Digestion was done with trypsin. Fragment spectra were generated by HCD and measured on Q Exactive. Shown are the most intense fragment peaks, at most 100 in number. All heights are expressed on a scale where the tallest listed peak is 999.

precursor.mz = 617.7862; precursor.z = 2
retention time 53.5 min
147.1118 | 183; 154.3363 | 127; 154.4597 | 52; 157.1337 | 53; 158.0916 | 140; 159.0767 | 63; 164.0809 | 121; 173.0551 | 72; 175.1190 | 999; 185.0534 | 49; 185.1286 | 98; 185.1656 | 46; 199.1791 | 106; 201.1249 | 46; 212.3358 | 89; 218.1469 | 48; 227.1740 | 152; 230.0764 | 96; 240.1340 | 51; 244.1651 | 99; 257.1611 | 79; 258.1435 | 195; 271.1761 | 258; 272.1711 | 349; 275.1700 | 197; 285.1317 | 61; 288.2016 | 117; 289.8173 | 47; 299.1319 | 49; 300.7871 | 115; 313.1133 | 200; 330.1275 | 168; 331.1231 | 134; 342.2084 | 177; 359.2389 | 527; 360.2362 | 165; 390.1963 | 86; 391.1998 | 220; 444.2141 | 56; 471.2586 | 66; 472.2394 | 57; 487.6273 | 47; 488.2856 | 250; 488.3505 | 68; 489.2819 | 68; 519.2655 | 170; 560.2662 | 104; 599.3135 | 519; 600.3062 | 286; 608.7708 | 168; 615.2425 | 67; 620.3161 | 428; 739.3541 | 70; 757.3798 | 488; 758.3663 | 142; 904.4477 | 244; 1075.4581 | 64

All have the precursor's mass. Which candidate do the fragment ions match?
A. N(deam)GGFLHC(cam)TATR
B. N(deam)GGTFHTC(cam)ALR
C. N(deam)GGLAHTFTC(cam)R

Which one? B, N(deam)GGTFHTC(cam)ALR. Tally of matched b and y ions: 4 for A, 12 for B and 4 for C.

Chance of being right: 0.99
Fragment annotation: {"157.1337": "internal AL-CO", "158.0916": "y1-NH3", "159.0767": "internal GT", "173.0551": "b2", "175.1190": "y1", "185.1286": "internal AL", "230.0764": "b3", "271.1761": "y2-NH3", "285.1317": "internal FH", "288.2016": "y2", "313.1133": "b4-H2O", "331.1231": "b4", "342.2084": "y3-NH3", "359.2389": "y3", "444.2141": "y7-NH3++", "519.2655": "y4", "560.2662": "y10++", "608.7708": "precursor-H2O++", "615.2425": "b6", "620.3161": "y5", "739.3541": "y6-H2O", "757.3798": "y6", "904.4477": "y7"}